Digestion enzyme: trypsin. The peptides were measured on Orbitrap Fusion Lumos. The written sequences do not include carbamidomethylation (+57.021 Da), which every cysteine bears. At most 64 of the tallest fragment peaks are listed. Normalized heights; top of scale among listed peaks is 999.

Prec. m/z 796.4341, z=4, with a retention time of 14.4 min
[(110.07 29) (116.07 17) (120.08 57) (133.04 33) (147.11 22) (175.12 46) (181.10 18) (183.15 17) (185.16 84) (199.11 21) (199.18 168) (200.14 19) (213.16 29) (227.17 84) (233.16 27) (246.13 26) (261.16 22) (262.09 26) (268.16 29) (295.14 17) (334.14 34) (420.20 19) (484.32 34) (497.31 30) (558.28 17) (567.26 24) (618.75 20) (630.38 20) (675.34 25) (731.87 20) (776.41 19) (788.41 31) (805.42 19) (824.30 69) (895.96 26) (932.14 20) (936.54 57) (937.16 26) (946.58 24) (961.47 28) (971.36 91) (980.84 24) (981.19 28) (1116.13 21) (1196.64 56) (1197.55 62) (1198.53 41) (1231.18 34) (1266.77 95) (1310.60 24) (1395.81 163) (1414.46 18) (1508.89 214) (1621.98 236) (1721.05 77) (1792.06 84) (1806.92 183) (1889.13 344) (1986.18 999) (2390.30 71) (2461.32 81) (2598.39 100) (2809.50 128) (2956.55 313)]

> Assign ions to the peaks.
110.07 = H immonium, 120.08 = F immonium, 133.04 = C(cam) immonium, 175.12 = y1, 185.16 = internal VL-28, 199.18 = a2, 213.16 = internal VL, 227.17 = b2, 268.16 = internal PAV, 420.20 = internal PNHA, 484.32 = y4, 630.38 = y17^3, 776.41 = b7-17, 936.54 = y17-17^2, 937.16 = y25^3, 1197.55 = b10, 1231.18 = y22^2, 1266.77 = y11, 1395.81 = y12, 1508.89 = y13, 1621.98 = y14, 1721.05 = y15, 1792.06 = y16, 1889.13 = y17, 1986.18 = y18, 2390.30 = y21, 2461.32 = y22, 2598.39 = y23, 2809.50 = y25, 2956.55 = y26

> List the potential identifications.
IIFPNHACEDPPAVLLEVQGTLQRPLVR (confidence 0.99)

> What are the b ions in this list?
b2 and b10.

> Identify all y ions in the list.
y1, y4, y11, y12, y13, y14, y15, y16, y17, y18, y21, y22, y23, y25 and y26.

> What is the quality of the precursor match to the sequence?
With a calculated m/z of 796.4340, the error comes to +0.1 ppm.